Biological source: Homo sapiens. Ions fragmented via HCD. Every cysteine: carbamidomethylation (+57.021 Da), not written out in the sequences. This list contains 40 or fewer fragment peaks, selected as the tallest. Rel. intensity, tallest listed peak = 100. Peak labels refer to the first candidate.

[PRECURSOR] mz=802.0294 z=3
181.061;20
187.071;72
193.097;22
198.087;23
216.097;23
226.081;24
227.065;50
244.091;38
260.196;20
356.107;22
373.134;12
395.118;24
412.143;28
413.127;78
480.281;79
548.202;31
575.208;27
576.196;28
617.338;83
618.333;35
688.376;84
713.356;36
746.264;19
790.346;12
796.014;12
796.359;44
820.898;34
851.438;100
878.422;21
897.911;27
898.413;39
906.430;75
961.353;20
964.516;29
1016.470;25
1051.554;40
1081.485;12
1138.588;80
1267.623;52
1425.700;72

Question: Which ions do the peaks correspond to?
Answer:
  260.196 y2+
  480.281 y4+
  617.338 y5+
  688.376 y6+
  851.438 y7+
  964.516 y8+
  1051.554 y9+
  1138.588 y10+
  1267.623 y11+
  1425.700 y13+
  713.356 y13++
  820.898 y15++
  906.430 y17++
  1016.470 y19++
  244.091 b2+
  373.134 b3+
  897.911 y17-NH3++
  226.081 b2-H2O+
  227.065 b2-NH3+
  356.107 b3-NH3+
  412.143 b4-H2O+
  413.127 b4-NH3+
  575.208 b5-H2O+
  576.196 b5-NH3+
  746.264 b7-H2O+
  216.097 a2+
  796.014 precursor-H2O+++
  187.071 internal EG
  898.413 y17-NH3++ isotope

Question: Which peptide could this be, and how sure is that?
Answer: QDEGYGNSQGTESSLYAHGYLK
Match confidence: 0.99
Alternative assignments: none in contention